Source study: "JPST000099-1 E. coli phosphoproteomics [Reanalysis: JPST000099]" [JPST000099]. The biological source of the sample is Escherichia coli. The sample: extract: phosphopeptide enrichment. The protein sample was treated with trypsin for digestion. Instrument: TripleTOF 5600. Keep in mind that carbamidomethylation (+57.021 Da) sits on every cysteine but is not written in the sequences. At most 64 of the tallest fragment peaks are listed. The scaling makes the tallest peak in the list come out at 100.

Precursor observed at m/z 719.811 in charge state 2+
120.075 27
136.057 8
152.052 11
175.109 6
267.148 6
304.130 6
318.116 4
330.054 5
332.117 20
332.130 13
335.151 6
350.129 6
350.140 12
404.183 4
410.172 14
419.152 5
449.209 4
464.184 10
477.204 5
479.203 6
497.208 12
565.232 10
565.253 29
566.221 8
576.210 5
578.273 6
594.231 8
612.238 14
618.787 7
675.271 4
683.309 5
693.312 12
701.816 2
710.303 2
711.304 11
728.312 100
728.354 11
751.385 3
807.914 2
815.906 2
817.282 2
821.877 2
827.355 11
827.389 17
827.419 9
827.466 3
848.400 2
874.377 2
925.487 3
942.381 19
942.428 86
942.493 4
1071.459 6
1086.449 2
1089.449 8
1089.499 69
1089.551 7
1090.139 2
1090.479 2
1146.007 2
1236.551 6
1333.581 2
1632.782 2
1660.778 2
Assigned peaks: 335.151 [y2] | 464.184 [y3] | 565.232 [y4] | 728.312 [y5] | 827.389 [y6] | 942.381 [y7] | 1089.449 [y8] | 1236.551 [y9] | 618.787 [y9²⁺] | 350.140 [b3] | 497.208 [b4] | 612.238 [b5] | 711.304 [b6] | 874.377 [b7] | 710.303 [y5-H2O] | 1071.459 [y8-H2O] | 332.130 [b3-H2O] | 479.203 [b4-H2O] | 594.231 [b5-H2O] | 1086.449 [b9-H2O] | 683.309 [a6] | 410.172 [FFD internal]
Call: DSFFDVYTECR
Reliability: 0.99
Not ruled out: none found
Elemental formula: C63H87N15O22S; Theoretical neutral mass: 1437.5871 Da; Share of listed intensity explained: 42%; Bonds covered: 8 of 10; Organism: Escherichia coli; Specificity: one end was not made by the enzyme